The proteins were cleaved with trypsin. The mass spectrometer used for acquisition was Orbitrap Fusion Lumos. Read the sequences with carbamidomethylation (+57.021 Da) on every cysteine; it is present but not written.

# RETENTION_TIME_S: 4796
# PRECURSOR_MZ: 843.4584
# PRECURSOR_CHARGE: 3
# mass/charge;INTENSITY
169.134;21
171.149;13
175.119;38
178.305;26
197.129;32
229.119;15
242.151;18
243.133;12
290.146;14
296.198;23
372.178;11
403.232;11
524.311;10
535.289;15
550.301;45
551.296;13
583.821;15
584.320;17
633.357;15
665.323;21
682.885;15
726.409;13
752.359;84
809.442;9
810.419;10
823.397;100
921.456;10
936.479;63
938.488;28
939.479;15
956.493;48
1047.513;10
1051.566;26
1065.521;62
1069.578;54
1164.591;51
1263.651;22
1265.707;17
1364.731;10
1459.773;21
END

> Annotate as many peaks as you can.
175.119 y1 +R
290.146 y2 +D
403.232 y3 +L
550.301 y4 +F
665.323 y5 +D
752.359 y6 +S
823.397 y7 +A
936.479 y8 +L
1065.521 y9 +E
1164.591 y10 +V
1263.651 y11 +V
1459.773 y13 +PV
242.151 b2 +QL
726.409 b6
956.493 b8 +TE
1069.578 b9 +L
1265.707 b11 +PV
1047.513 y9-H2O
809.442 b7-H2O
810.419 b7-NH3
938.488 b8-H2O
939.479 b8-NH3
1051.566 b9-H2O
169.134 internal PV-CO
197.129 internal PV
229.119 internal VE
243.133 internal LE
296.198 internal PVV
372.178 internal LEE
524.311 internal PVVVE

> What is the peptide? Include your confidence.
QLLEELTELPVVVELASDFLDR (confident, 99%)

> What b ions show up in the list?
b2, b6, b8, b9 and b11.

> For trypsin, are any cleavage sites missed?
Missed sites: 0.

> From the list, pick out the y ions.
y1, y2, y3, y4, y5, y6, y7, y8, y9, y10, y11 and y13.

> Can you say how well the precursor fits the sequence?
Theoretical m/z 843.4547; mass error +4.4 ppm.